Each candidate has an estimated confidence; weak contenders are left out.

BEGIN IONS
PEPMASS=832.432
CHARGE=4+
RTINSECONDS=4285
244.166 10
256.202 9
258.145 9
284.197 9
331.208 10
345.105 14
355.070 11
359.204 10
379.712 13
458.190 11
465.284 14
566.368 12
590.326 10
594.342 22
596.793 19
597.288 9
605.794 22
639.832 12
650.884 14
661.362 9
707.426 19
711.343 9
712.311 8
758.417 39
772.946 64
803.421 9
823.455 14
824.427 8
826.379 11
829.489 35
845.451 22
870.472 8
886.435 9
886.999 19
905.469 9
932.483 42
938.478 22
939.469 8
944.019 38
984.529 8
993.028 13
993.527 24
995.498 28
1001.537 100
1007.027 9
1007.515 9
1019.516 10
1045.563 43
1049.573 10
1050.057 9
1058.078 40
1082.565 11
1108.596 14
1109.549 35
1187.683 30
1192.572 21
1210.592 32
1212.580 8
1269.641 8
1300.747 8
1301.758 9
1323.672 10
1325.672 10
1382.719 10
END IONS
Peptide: IITHPNFN[+0.9840]GNTLDNDIM[+15.9949]LIKLSSPATLNSR 0.70 or IITHPN[+0.9840]FNGNTLDNDIM[+15.9949]LIKLSSPATLNSR 0.15
Source protein: Trypsin (P00761) | Protein positions: 78-107 | Organism: Sus scrofa
Interpreted peaks (first sequence):
345.105: DND internal
379.712: y(7)(2+)
458.190: LDND internal
465.284: b(4)
590.326: y(5)
596.793: b(11)-H2O(2+)
597.288: b(11)-NH3(2+)
605.794: b(11)(2+)
661.362: y(6)
711.343: b(13)-NH3(2+)
758.417: y(7)
823.455: b(7)
845.451: y(8)
932.483: y(9)
938.478: b(8)
993.527: y(18)-H2O(2+)
995.498: b(9)
1045.563: y(10)
1050.057: y(19)-H2O(2+)
1109.549: b(10)
1192.572: b(11)-H2O
1210.592: b(11)
1323.672: b(12)

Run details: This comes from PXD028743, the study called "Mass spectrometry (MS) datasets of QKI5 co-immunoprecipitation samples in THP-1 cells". Sample from Homo sapiens. Sample details: strain: THP-1; material: nuclear lysate; treatment: anti-QKI5 immunoprecipitation. Proteolysis was carried out with trypsin. MS/MS on Q Exactive, fragmentation by HCD.